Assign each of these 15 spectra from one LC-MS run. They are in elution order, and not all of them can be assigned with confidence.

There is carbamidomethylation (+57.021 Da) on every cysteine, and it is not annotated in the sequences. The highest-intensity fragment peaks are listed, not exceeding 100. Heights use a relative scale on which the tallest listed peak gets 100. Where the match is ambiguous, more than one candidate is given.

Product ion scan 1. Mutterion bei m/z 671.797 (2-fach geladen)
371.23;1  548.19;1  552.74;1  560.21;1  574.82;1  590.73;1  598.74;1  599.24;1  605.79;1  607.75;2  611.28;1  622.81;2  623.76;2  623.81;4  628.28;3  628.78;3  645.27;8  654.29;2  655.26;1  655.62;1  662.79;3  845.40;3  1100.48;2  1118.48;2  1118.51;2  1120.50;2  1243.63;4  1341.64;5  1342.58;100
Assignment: SHGTDLY(+79.97)RGEK (high)
Modified residues: phosphorylation on Y7; Bonds covered: 5 of 10
Peak identities: 598.74 -> b10++, 599.24 -> b10++ iso1, 611.28 -> b6, 622.81 -> precursor-H3PO4++, 628.28 -> y10++, 628.78 -> y10++ iso1, 662.79 -> precursor-H2O++, 845.40 -> y6, 1100.48 -> y9-H2O, 1118.48 -> y9, 1342.58 -> precursor

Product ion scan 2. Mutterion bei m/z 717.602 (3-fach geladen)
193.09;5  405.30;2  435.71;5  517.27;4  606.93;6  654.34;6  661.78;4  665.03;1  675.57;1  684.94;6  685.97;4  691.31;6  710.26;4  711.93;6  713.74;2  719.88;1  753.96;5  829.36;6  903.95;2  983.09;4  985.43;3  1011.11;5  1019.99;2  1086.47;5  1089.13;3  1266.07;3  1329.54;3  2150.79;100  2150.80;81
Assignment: DS(+79.97)GHEESDQTDSEHDVQR (low); DSGHEES(+79.97)DQTDSEHDVQR (low)
Same sequence; the site is what is uncertain.
Peak identities under the best match: 435.71 -> y7++, 517.27 -> y4, 654.34 -> y5, 684.94 -> precursor-H3PO4+++, 711.93 -> precursor-NH3+++, 985.43 -> y8, 1086.47 -> y9, 1329.54 -> y11, 2150.79 -> precursor

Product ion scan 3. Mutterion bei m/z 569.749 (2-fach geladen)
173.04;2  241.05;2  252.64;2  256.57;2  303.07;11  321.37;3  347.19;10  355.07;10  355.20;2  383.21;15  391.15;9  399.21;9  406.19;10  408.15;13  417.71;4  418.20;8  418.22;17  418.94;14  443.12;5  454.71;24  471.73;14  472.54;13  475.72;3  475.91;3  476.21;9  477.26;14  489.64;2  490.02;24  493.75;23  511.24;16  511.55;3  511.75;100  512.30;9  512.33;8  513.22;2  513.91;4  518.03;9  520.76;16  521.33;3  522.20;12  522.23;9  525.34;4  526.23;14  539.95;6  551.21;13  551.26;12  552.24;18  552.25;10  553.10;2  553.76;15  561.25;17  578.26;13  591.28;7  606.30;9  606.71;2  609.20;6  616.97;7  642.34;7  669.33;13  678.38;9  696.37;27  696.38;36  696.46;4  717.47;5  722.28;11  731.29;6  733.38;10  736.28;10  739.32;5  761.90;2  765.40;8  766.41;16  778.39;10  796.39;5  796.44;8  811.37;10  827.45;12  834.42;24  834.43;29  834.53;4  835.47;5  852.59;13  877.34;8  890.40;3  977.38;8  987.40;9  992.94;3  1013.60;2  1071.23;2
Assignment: STSS(+79.97)PSLHSR (high)
Modified residues: phosphorylation on S4; Bonds covered: 5 of 9
Peak identities: 383.21 -> y7-H3PO4++, 399.21 -> y3, 443.12 -> b4, 512.30 -> y4, 520.76 -> precursor-H3PO4++, 526.23 -> y9++, 609.20 -> b6-H2O, 678.38 -> y6-H2O, 696.38 -> y6, 722.28 -> b7-H2O, 765.40 -> y7-H3PO4, 877.34 -> b8

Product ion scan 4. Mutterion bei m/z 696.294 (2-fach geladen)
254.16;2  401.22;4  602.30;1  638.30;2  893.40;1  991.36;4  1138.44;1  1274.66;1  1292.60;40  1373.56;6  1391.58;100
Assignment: RPPTPCS(+79.97)DPER (very low); RPPT(+79.97)PCSDPER (very low)
Same sequence; the site is what is uncertain.
Peak identities under the best match: 254.16 -> b2, 401.22 -> y3, 893.40 -> b8-H3PO4, 991.36 -> b8, 1138.44 -> y9, 1391.58 -> precursor

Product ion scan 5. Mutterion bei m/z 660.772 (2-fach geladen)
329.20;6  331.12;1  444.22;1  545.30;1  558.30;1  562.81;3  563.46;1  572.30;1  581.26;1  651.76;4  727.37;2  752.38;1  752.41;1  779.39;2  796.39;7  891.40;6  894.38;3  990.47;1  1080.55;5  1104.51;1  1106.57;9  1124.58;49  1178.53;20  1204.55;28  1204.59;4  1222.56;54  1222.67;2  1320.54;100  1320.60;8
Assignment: RTDALTS(+79.97)S(+79.97)PGR (low); RTDALT(+79.97)SS(+79.97)PGR (very low)
Same sequence; the site is what is uncertain.
Peak identities under the best match: 329.20 -> y3, 444.22 -> b4, 651.76 -> precursor-H2O++, 727.37 -> b7-H3PO4, 894.38 -> b8-H3PO4, 1320.54 -> precursor

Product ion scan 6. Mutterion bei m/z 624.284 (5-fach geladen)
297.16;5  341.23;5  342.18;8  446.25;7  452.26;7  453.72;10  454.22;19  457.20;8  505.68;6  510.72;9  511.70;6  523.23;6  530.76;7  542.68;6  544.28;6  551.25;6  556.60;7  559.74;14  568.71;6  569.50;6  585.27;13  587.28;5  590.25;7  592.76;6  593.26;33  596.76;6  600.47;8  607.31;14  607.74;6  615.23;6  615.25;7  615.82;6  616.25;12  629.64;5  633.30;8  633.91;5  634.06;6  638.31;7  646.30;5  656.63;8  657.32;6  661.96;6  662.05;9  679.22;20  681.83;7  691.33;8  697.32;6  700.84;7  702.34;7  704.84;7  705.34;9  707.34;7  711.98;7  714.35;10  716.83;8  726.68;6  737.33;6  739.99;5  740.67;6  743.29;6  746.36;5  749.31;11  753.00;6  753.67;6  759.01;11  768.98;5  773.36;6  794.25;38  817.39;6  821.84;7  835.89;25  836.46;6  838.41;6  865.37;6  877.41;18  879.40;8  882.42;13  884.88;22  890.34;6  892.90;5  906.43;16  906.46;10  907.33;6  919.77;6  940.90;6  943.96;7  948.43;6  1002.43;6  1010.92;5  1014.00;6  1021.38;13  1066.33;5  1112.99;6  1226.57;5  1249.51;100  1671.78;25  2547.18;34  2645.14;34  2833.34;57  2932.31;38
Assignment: DAASKPSGEGSFSKPGDGGS(+79.97)PSKPSDHEPPK (low); DAASKPSGEGSFSKPGDGGSPS(+79.97)KPSDHEPPK (very low)
Same sequence; the site is what is uncertain.
Peak identities under the best match: 452.26 -> y4-H2O, 453.72 -> y8++, 590.25 -> y17+++, 607.31 -> y5, 657.32 -> b7, 661.96 -> y19+++, 697.32 -> b8-NH3, 714.35 -> b8, 739.99 -> y21+++, 759.01 -> y22+++, 835.89 -> y17-H3PO4++, 884.88 -> y17++, 906.43 -> y8, 2547.18 -> y26-H3PO4, 2645.14 -> y26, 2833.34 -> y29-H3PO4

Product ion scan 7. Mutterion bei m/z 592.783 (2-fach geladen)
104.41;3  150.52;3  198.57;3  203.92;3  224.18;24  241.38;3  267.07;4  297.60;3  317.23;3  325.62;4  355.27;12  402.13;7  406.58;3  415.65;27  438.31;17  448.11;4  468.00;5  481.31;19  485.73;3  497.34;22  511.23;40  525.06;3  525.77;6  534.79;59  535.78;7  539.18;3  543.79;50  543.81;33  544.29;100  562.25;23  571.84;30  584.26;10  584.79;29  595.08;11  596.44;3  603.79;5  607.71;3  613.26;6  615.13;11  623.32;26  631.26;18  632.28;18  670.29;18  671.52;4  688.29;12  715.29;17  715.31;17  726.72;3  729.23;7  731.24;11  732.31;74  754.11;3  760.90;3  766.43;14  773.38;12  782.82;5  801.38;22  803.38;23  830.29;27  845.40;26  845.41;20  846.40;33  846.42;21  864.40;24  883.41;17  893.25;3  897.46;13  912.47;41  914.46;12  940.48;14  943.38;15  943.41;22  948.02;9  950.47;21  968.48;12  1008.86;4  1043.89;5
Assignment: KLITS(+79.97)EEER (very high)
Modified residues: phosphorylation on S5; Bonds covered: 4 of 8
Peak identities: 224.18 -> b2-H2O, 355.27 -> b3, 415.65 -> y6++, 438.31 -> b4-H2O, 543.79 -> precursor-H3PO4++, 562.25 -> y4, 584.26 -> precursor-NH3++, 623.32 -> b5, 631.26 -> y5-H3PO4, 729.23 -> y5, 732.31 -> y6-H3PO4, 830.29 -> y6, 845.40 -> y7-H3PO4, 912.47 -> b8-H3PO4, 943.38 -> y7

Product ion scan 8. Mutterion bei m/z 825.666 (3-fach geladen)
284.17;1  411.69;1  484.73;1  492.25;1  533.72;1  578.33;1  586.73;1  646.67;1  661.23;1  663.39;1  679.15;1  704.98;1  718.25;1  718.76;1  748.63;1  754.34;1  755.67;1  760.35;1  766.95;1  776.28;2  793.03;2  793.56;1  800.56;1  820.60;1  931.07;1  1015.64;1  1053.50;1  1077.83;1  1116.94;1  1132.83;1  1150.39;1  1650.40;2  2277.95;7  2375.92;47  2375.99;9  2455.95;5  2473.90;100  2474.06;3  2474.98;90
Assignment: RTEARS(+79.97)S(+79.97)DEENGPPSSPDLDR (very low); RT(+79.97)EARSS(+79.97)DEENGPPSSPDLDR (very low); RT(+79.97)EARS(+79.97)SDEENGPPSSPDLDR (very low)
Same sequence; the site is what is uncertain.
Peak identities under the best match: 492.25 -> y9++, 661.23 -> b10++, 718.25 -> b11++, 2474.98 -> precursor

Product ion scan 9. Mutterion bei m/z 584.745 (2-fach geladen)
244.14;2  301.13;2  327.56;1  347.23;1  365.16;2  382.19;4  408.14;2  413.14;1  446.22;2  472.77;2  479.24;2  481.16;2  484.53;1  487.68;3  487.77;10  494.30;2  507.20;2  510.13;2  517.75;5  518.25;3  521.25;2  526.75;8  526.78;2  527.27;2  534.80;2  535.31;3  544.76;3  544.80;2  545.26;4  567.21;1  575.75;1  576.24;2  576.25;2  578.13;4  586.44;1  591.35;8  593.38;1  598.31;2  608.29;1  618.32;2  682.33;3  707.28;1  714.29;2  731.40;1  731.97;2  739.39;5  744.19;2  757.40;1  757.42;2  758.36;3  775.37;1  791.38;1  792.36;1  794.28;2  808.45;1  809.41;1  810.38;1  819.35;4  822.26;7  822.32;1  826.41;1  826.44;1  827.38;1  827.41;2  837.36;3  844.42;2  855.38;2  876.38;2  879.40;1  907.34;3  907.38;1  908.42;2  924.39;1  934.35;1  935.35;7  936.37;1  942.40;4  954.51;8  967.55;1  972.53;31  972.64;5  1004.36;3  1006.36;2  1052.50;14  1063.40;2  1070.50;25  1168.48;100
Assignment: RSS(+79.97)S(+79.97)PFLSK (moderate); RS(+79.97)SS(+79.97)PFLSK (very low)
Same sequence; the site is what is uncertain.
Peak identities under the best match: 244.14 -> b2, 347.23 -> y3, 494.30 -> y4, 575.75 -> precursor-H2O++, 576.24 -> precursor-NH3++, 576.25 -> precursor-H2O++ iso1, 578.13 -> b4, 591.35 -> y5, 758.36 -> y6, 822.26 -> b6, 827.38 -> y7-H3PO4, 837.36 -> b7-H3PO4, 907.34 -> y7-H2O, 924.39 -> b8-H3PO4, 935.35 -> b7, 1004.36 -> b8-H2O, 1168.48 -> precursor

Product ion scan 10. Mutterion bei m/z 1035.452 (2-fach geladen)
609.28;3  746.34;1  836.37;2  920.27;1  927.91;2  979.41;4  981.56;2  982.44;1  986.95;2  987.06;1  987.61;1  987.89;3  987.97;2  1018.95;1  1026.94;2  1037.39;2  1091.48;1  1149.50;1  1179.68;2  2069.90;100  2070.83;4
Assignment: RSSQPS(+79.97)PTAVPASDS(+79.97)PPTK (very low); RSS(+79.97)QPSPTAVPASDS(+79.97)PPTK (very low); RS(+79.97)SQPSPTAVPASDS(+79.97)PPTK (very low); RSSQPS(+79.97)PTAVPASDSPPT(+79.97)K (very low)
Same sequence; the site is what is uncertain.
Peak identities under the best match: 609.28 -> y5, 979.41 -> y9, 1026.94 -> precursor-NH3++, 1091.48 -> b10, 1149.50 -> y11, 2069.90 -> precursor

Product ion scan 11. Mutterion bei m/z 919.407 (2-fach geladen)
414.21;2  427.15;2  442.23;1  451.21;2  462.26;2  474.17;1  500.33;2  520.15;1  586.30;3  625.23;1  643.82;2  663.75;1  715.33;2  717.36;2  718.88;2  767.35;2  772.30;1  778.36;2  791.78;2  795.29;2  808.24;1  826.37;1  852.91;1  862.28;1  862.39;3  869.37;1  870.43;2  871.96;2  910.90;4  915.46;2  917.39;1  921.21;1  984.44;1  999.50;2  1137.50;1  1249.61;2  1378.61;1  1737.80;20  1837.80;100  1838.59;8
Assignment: ALGGDVS(+79.97)DQSLESHSQK (high)
Modified residues: phosphorylation on S7; Bonds covered: 4 of 16
Peak identities: 586.30 -> y5, 715.33 -> y6, 778.36 -> y15-H3PO4++, 795.29 -> b8, 910.90 -> precursor-NH3++, 915.46 -> y8, 1378.61 -> b14-H3PO4, 1837.80 -> precursor

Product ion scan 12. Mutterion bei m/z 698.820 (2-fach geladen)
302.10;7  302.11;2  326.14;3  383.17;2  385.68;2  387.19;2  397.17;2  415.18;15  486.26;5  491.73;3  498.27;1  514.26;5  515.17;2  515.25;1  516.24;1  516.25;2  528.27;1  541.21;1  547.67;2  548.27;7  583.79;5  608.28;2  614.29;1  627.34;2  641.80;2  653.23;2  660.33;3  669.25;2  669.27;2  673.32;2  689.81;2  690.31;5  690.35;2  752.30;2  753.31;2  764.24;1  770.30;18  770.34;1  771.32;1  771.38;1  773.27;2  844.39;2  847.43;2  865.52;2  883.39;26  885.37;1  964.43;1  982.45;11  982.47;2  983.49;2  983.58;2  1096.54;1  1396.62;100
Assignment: DDALVITHY(+79.97)NR (very high)
Modified residues: phosphorylation on Y9; Bonds covered: 6 of 10
Peak identities: 302.10 -> b3, 397.17 -> b4-H2O, 415.18 -> b4, 491.73 -> y7++, 515.17 -> y3-NH3, 548.27 -> y8++, 583.79 -> y9++, 627.34 -> b6, 669.25 -> y4, 689.81 -> precursor-H2O++, 690.31 -> precursor-NH3++, 752.30 -> y5-H2O, 770.30 -> y5, 847.43 -> b8-H2O, 883.39 -> y6, 964.43 -> y7-H2O, 982.45 -> y7, 1396.62 -> precursor

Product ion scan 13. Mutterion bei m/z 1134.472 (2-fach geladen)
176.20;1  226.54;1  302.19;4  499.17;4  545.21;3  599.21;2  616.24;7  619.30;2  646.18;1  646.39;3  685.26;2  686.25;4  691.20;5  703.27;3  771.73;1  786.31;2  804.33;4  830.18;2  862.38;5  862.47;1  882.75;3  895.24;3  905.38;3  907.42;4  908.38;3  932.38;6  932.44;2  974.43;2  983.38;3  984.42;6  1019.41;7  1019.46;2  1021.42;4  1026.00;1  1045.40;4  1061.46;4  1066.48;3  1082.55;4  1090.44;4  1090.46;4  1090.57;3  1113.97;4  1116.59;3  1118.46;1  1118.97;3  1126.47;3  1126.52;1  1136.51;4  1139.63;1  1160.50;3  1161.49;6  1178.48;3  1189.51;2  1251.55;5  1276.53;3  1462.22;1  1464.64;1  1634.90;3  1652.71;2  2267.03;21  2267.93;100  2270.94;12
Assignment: DWENASTTSSVASGTEY(+79.97)TGPK (very high)
Modified residues: phosphorylation on Y17; Bonds covered: 10 of 20
Peak identities: 599.21 -> b5-NH3, 616.24 -> b5, 685.26 -> b6-H2O, 686.25 -> b6-NH3, 703.27 -> b6, 786.31 -> b7-H2O, 804.33 -> b7, 862.38 -> y17++, 905.38 -> b8, 932.38 -> y8, 1019.41 -> y9, 1090.44 -> y10, 1160.50 -> b11-H2O, 1161.49 -> b11-NH3, 1178.48 -> b11, 1189.51 -> y11, 1276.53 -> y12, 1464.64 -> y14, 1652.71 -> y16, 2267.93 -> precursor

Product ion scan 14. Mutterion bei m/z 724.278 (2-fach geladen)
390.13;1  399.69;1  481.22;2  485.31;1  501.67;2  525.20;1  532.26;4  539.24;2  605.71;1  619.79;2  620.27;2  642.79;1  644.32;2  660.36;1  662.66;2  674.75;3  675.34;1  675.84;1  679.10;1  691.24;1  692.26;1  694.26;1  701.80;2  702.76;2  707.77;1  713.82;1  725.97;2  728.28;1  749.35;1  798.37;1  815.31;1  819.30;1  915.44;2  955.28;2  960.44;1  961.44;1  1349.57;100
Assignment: (+42.01)-S(+79.97)YDYHQNWGR (low); (+42.01)-SY(+79.97)DYHQNWGR (very low); (+42.01)-SYDY(+79.97)HQNWGR (very low)
Same sequence; the site is what is uncertain.
Peak identities under the best match: 390.13 -> b3-H3PO4, 532.26 -> y4, 960.44 -> y7, 961.44 -> y7 iso1

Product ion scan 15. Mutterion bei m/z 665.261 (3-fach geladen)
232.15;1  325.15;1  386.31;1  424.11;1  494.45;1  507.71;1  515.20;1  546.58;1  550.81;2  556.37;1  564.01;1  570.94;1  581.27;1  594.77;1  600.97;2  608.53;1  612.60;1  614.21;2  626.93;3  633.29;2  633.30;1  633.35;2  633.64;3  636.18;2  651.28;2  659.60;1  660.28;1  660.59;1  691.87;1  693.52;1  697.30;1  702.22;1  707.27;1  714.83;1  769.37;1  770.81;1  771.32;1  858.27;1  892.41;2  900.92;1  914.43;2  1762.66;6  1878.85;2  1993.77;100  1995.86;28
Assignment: DDSY(+79.97)FDRYRDSFDGR (very low); DDSYFDRY(+79.97)RDSFDGR (very low)
Same sequence; the site is what is uncertain.
Peak identities under the best match: 581.27 -> y5, 707.27 -> b10++, 1762.66 -> b13, 1993.77 -> precursor

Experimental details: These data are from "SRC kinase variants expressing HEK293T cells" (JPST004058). The sample was prepared from Homo sapiens. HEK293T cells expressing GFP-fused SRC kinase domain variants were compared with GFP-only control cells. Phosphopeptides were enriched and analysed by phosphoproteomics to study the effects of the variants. Sample conditions: strain: HEK293T; material: cell lysate; extract: TiO2 phosphopeptide enrichment. For digestion, trypsin was used.